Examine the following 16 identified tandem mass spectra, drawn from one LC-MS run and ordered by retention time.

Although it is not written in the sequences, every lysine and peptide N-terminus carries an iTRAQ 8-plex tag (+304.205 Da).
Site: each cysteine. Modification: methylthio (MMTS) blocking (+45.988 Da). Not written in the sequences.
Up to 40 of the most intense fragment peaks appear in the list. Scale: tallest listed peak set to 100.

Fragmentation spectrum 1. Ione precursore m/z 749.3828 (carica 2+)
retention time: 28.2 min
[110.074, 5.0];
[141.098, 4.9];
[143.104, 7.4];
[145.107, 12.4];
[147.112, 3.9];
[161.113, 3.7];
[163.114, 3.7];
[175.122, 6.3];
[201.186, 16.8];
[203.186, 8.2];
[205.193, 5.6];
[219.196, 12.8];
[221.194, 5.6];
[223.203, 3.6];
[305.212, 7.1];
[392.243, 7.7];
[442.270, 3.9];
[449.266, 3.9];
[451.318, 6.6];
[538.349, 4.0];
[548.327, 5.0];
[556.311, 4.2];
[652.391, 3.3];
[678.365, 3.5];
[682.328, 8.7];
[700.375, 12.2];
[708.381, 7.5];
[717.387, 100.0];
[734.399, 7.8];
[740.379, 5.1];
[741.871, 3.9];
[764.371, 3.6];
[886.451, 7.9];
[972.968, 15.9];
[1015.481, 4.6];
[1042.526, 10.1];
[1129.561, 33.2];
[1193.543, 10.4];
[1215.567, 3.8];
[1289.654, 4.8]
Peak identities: 175.122 y1; 764.371 y7; 392.243 b1; 449.266 b2; 548.327 b3; 734.399 b5; 700.375 y7-CH4SO; 1042.526 y11-CH4SO; 717.387 p-CH4SO++; 740.379 p-H2O++; 305.212 cleaved tag
Suggested sequence: SGVADM(ox)LNTGGR
Confidence in the match: 90%
Precursor error: -3.3 ppm; Intensity explained: 43%; Order taken from the database: A4-D5, M6-G11

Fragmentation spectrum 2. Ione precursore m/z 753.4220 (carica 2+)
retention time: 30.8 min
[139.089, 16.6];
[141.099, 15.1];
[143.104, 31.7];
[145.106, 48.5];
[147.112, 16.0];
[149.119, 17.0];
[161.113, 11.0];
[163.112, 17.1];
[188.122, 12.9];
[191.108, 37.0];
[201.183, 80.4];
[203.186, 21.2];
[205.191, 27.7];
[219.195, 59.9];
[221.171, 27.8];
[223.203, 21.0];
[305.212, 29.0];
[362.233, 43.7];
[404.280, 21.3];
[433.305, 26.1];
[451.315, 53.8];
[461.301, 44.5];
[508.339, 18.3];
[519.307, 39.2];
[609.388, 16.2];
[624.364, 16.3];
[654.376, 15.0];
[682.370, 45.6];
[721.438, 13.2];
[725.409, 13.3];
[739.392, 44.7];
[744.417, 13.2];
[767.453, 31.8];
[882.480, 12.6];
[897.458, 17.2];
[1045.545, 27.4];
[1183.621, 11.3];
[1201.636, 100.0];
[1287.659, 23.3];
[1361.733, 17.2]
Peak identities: 451.315 y1; 508.339 y2; 609.388 y3; 767.453 y5; 882.480 y6; 1045.545 y7; 362.233 b1; 461.301 b2; 624.364 b3; 739.392 b4; 897.458 b6; 433.305 a2; 744.417 p-H2O++; 305.212 cleaved tag
Suggested sequence: GVYDSATGK
Confidence in the match: 99%
Precursor error: -3.5 ppm; Intensity explained: 34%; Order taken from the database: S5-A6

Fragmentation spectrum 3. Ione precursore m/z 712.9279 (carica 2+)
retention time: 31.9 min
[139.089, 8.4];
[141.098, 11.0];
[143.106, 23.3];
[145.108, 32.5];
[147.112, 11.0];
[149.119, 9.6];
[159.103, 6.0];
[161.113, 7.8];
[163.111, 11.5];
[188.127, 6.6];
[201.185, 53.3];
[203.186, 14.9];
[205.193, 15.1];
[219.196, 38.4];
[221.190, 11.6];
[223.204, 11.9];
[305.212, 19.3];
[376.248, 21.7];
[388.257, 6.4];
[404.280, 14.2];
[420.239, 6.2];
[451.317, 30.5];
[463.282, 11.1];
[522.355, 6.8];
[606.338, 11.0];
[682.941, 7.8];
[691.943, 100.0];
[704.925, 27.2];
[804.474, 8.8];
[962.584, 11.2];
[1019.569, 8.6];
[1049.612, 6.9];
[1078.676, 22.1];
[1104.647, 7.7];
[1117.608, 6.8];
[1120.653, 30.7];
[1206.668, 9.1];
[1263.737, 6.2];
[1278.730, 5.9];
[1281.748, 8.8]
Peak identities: 451.317 y1; 522.355 y2; 962.584 y6; 1049.612 y7; 376.248 b1; 463.282 b2; 305.212 cleaved tag
Suggested sequence: ASPETIAK
Confidence in the match: 90%
Precursor error: -5.9 ppm; Intensity explained: 16%; Order taken from the database: P3-I6

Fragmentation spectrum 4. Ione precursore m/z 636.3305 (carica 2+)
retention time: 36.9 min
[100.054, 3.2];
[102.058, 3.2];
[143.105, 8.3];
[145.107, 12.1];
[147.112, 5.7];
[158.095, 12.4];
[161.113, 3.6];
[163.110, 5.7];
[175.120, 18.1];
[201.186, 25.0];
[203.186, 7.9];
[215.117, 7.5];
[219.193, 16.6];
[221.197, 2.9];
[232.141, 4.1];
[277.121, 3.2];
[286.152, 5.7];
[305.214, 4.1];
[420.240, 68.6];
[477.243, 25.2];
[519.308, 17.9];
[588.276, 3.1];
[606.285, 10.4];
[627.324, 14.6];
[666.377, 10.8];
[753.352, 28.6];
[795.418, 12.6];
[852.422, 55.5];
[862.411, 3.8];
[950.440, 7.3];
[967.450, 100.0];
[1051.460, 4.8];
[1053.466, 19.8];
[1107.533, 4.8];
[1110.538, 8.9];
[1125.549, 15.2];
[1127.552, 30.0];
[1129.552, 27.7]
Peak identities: 175.120 y1; 232.141 y2; 477.243 y5; 606.285 y6; 753.352 y7; 852.422 y8; 420.240 b1; 519.308 b2; 666.377 b3; 795.418 b4; 158.095 y1-NH3; 215.117 y2-NH3; 286.152 y3-NH3; 588.276 y6-H2O; 627.324 p-H2O++; 277.121 FE internal; 305.214 cleaved tag
Suggested sequence: DVFESSAGR
Confidence in the match: 99%
Precursor error: +0.3 ppm; Intensity explained: 49%; Order taken from the database: S5-A7

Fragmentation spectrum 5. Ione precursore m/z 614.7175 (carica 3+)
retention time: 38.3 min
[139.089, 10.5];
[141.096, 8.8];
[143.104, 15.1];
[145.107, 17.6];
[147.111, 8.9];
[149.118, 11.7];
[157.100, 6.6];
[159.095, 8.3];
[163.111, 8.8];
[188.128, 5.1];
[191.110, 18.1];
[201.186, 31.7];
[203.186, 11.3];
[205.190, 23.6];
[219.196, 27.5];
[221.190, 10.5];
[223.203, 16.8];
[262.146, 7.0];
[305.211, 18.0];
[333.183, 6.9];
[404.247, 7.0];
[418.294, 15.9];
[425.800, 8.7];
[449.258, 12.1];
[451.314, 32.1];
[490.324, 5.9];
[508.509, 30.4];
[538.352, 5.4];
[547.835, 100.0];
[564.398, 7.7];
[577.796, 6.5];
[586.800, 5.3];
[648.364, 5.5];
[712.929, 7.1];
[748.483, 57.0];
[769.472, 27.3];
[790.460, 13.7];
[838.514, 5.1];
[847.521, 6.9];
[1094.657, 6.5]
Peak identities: 451.314 y1; 564.398 y2; 748.483 y4; 712.929 y7++; 418.294 b1; 425.800 b2++; 490.324 b3++; 1094.657 b4; 547.835 b4++; 305.211 cleaved tag
Suggested sequence: IKEDPSLK
Confidence in the match: 99%
Precursor error: -4.5 ppm; Intensity explained: 41%; Order taken from the database: P5-S6

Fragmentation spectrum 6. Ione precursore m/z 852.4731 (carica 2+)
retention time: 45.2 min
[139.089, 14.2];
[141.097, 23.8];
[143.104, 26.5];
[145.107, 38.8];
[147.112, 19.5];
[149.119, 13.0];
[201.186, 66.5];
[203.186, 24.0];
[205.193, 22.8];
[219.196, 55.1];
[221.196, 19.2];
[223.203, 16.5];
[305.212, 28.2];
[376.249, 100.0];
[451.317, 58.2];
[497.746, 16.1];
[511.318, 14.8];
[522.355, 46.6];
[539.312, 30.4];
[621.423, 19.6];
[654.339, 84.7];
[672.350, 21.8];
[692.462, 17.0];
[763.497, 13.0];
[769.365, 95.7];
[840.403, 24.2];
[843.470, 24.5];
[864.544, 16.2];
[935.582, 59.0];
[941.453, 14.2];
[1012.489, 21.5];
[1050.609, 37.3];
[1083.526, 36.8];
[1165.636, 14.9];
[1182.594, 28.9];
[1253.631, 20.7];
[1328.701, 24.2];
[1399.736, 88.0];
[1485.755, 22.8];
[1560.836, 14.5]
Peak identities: 451.317 y1; 621.423 y3; 935.582 y6; 1050.609 y7; 1165.636 y8; 539.312 b2; 654.339 b3; 769.365 b4; 1083.526 b7; 1253.631 b9; 511.318 a2; 843.470 p-H2O++; 305.212 cleaved tag
Suggested sequence: SFDDSNLIGK
Confidence in the match: 99%
Precursor error: -2.0 ppm; Intensity explained: 39%; Order taken from the database: S1-F2, S5-L7, I8-G9

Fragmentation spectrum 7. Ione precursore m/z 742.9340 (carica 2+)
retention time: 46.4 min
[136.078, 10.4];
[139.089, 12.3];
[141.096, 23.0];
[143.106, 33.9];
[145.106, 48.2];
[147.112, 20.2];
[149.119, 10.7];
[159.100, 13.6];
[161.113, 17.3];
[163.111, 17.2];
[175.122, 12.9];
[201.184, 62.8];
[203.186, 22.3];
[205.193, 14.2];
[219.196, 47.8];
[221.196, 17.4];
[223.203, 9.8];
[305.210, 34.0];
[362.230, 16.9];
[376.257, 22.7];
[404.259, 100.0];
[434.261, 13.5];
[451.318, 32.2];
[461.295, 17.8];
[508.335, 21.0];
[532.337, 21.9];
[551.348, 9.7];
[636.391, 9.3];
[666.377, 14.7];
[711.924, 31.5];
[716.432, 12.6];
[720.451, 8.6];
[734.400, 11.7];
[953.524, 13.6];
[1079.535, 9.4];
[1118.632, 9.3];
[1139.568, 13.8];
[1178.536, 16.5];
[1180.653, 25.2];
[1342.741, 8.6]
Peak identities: 451.318 y1; 953.524 y5; 362.230 b1; 461.295 b2; 532.337 b3; 305.210 cleaved tag
Suggested sequence: GVAPFEEK
Confidence in the match: 90%
Precursor error: +2.6 ppm; Intensity explained: 16%; Order taken from the database: P4-E7

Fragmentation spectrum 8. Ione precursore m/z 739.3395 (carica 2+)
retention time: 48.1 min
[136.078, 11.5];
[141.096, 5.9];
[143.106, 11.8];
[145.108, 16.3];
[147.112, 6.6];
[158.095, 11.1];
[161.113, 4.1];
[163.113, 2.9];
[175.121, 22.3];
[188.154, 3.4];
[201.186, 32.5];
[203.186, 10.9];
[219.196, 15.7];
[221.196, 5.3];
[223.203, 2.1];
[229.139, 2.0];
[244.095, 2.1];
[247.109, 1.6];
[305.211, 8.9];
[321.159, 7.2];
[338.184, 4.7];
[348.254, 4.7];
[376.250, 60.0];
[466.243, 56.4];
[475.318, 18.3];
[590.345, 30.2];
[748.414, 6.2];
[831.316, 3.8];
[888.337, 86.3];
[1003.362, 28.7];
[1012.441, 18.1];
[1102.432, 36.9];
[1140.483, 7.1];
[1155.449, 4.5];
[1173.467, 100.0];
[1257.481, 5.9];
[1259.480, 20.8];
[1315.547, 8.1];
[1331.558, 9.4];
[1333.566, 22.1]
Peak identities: 175.121 y1; 338.184 y2; 466.243 y3; 831.316 y6; 888.337 y7; 1003.362 y8; 1102.432 y9; 376.250 b1; 475.318 b2; 590.345 b3; 748.414 b5; 1012.441 b7; 1140.483 b8; 158.095 y1-NH3; 321.159 y2-NH3; 348.254 a1; 244.095 DQ internal; 136.078 imm(Y); 305.211 cleaved tag
Suggested sequence: AVDGTCDQYR
Confidence in the match: 99%
Precursor error: +0.0 ppm; Intensity explained: 59%; Order taken from the database: C6-D7

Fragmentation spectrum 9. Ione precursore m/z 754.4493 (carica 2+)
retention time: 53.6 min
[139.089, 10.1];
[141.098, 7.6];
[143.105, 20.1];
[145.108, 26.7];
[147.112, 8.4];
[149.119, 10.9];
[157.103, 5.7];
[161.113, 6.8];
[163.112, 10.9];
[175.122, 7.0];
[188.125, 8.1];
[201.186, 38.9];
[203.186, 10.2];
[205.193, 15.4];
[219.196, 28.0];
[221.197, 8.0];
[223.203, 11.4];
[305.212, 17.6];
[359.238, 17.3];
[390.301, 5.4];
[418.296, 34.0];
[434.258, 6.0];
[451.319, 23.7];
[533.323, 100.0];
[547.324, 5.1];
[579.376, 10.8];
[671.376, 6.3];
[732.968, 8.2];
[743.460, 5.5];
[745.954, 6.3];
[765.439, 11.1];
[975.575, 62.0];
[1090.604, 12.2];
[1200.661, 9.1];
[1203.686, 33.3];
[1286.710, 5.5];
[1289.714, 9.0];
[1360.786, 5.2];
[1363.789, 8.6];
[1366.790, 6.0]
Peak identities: 451.319 y1; 579.376 y3; 765.439 y5; 975.575 y7; 1090.604 y8; 418.296 b1; 533.323 b2; 743.460 b4; 390.301 a1; 305.212 cleaved tag
Suggested sequence: LDPLGEGAK
Confidence in the match: 95%
Precursor error: -1.8 ppm; Intensity explained: 44%; Order taken from the database: P3-L4, G5-E6, G7-A8

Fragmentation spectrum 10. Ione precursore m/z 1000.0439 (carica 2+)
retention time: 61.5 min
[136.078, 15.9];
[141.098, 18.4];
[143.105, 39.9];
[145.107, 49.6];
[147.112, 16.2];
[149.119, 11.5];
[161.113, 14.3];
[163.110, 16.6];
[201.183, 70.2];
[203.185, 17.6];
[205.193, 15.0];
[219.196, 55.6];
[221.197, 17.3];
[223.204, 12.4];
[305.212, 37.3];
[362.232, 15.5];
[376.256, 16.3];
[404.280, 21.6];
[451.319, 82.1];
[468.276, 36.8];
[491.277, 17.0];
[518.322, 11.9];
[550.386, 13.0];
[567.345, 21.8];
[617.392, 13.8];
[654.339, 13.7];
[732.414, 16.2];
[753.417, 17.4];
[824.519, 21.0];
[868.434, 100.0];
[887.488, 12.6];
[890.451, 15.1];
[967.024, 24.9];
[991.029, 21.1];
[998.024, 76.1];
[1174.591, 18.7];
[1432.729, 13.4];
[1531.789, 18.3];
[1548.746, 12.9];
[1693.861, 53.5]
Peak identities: 451.319 y1; 550.386 y2; 1432.729 y9; 1531.789 y10; 468.276 b1; 567.345 b2; 753.417 b3; 1548.746 b10; 991.029 p-H2O++; 136.078 imm(Y); 305.212 cleaved tag
Suggested sequence: YVWEDHESVVK
Confidence in the match: 95%
Precursor error: +3.0 ppm; Intensity explained: 27%; Order taken from the database: E4-V9

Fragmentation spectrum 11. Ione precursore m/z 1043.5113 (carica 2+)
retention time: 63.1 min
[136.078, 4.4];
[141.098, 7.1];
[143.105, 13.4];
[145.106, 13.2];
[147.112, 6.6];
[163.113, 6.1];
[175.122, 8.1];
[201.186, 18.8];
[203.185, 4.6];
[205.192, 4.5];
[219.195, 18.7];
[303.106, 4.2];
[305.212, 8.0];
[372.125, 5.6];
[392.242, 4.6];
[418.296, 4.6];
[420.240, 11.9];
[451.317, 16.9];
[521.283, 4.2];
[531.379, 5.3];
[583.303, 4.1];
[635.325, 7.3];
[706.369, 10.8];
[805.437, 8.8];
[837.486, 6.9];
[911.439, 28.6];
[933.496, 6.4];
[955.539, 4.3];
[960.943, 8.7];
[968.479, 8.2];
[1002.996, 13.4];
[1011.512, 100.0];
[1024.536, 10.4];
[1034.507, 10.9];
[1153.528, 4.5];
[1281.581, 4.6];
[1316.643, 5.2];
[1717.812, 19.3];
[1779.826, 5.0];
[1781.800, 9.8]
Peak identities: 175.122 y1; 1153.528 y9; 1281.581 y10; 392.242 b1; 521.283 b2; 635.325 b3; 706.369 b4; 805.437 b5; 933.496 b6; 1011.512 p-CH4SO++; 1034.507 p-H2O++; 305.212 cleaved tag
Suggested sequence: SENAVQANM(ox)ELEFQR
Confidence in the match: 99%
Precursor error: -1.1 ppm; Intensity explained: 40%; Order taken from the database: A7-Q14

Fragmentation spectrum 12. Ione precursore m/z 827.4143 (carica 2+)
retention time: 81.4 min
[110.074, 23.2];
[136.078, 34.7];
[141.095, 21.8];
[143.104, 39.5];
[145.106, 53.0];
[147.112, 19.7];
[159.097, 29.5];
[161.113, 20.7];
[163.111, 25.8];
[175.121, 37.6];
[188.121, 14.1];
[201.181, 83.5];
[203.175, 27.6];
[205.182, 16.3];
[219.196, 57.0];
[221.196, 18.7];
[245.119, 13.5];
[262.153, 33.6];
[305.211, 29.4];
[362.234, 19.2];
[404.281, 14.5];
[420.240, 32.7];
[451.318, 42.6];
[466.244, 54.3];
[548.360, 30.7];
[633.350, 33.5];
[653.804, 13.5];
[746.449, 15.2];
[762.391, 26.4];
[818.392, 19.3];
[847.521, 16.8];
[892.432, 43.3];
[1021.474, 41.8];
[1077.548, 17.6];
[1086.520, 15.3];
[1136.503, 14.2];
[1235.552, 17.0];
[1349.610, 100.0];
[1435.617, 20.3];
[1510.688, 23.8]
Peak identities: 175.121 y1; 262.153 y2; 892.432 y7; 1021.474 y8; 1136.503 y9; 1235.552 y10; 362.234 b1; 633.350 b4; 762.391 b5; 1077.548 b8; 305.211 cleaved tag
Suggested sequence: GGVDEPFAWESR
Confidence in the match: 99%
Precursor error: +2.4 ppm; Intensity explained: 26%; Order taken from the database: P6-A8, W9-E10

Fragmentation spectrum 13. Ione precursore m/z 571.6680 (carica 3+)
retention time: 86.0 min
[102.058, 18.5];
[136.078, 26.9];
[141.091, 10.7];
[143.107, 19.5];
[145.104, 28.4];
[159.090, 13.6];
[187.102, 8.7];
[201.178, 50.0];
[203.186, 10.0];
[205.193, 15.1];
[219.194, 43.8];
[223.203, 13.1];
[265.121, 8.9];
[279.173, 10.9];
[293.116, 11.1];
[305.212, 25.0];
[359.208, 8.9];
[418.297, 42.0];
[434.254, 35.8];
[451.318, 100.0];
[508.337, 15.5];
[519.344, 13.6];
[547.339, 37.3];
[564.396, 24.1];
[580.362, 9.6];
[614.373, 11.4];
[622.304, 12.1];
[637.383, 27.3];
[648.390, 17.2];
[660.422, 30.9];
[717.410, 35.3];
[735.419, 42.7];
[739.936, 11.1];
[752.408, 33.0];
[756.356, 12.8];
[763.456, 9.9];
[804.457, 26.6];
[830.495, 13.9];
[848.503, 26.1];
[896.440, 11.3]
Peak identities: 451.318 y1; 580.362 y2; 637.383 y3; 752.408 y4; 418.297 b1; 519.344 b2; 648.390 b3; 735.419 b4; 848.503 b5; 717.410 b4-H2O; 830.495 b5-H2O; 305.212 cleaved tag
Suggested sequence: ITESLLDGEK
Confidence in the match: 99%
Precursor error: +0.3 ppm; Intensity explained: 42%; Order taken from the database: none

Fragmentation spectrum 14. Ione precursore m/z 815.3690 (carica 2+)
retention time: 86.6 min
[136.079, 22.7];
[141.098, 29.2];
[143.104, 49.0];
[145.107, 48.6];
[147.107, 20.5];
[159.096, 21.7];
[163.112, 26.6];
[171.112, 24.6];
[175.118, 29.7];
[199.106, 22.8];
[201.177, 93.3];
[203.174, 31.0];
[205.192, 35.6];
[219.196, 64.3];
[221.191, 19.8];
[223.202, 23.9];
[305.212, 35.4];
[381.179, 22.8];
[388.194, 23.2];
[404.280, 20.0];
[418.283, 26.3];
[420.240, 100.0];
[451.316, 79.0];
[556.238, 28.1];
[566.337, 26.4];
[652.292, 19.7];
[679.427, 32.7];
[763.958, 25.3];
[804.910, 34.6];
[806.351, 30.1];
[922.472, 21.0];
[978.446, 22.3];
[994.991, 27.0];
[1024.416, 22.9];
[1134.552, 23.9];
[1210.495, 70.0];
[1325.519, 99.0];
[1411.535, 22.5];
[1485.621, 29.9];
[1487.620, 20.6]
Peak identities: 175.118 y1; 652.292 y5; 1024.416 y8; 1210.495 y9; 420.240 b1; 978.446 b5; 305.212 cleaved tag
Suggested sequence: DWNEELQSCR
Confidence in the match: 90%
Precursor error: +0.3 ppm; Intensity explained: 21%; Order taken from the database: N3-E5, L6-C9

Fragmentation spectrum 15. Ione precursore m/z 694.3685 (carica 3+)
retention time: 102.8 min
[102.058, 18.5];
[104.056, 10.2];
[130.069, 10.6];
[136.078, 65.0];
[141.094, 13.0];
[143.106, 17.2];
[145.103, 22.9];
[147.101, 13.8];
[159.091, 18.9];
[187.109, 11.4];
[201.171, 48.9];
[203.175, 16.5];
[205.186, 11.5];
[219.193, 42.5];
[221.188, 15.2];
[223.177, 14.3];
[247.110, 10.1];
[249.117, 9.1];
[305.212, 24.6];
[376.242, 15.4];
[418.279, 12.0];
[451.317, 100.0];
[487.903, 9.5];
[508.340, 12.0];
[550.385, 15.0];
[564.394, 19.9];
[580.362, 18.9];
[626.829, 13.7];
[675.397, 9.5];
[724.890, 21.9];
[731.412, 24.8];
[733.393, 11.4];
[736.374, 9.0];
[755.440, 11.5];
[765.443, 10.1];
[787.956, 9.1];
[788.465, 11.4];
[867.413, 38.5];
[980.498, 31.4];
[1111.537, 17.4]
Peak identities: 451.317 y1; 550.385 y2; 867.413 b5; 980.498 b6; 1111.537 b7; 305.212 cleaved tag
Suggested sequence: ANDFDLMYEQVK
Confidence in the match: 99%
Precursor error: +3.7 ppm; Intensity explained: 28%; Order taken from the database: A1-D5, Y8-Q10

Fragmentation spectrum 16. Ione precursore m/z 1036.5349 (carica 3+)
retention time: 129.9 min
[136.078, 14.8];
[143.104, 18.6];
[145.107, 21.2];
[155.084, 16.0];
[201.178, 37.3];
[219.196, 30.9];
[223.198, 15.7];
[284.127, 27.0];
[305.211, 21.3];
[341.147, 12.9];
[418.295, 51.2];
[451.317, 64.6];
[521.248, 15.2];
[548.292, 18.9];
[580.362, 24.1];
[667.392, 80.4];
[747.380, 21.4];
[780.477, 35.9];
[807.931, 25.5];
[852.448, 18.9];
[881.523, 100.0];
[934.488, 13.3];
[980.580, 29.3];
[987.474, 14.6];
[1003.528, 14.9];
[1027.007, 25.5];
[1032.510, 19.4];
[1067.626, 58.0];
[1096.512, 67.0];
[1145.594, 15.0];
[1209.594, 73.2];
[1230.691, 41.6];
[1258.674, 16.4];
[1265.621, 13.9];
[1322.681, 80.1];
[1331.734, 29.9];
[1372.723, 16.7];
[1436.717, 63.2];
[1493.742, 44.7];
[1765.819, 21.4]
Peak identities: 451.317 y1; 580.362 y2; 667.392 y3; 780.477 y4; 881.523 y5; 980.580 y6; 1067.626 y7; 1230.691 y8; 1331.734 y9; 807.931 y12++; 418.295 b1; 852.448 b5; 1096.512 b7; 1209.594 b8; 1322.681 b9; 1436.717 b10; 1493.742 b11; 341.147 GPGE internal; 136.078 imm(Y); 305.211 cleaved tag
Suggested sequence: ISMSEEDLLNGPGETYSVTLSEK
Confidence in the match: 99%
Precursor error: -0.4 ppm; Intensity explained: 70%; Order taken from the database: S2-E5, E6-D7, P12-E14

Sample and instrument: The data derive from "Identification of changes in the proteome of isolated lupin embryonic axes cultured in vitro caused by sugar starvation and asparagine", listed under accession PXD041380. Species in the dataset: Lupinus albus and Lupinus mutabilis. The study asks how sugar starvation and asparagine feeding change the proteome of lupin embryonic axes, with a focus on lipid breakdown, peroxisomes and autophagy. Embryonic axes of white lupin and Andean lupin were isolated from imbibed seeds and cultured for 96 h in the dark on Heller medium with or without 60 mM sucrose, each with or without 35 mM asparagine. Proteins were compared by multiplexed iTRAQ labelling in three independent experiments. The sample: material: embryonic axes; time: 96 h in vitro culture; medium: Heller medium. Peptides were produced with trypsin as the protease. Data were collected on Q Exactive.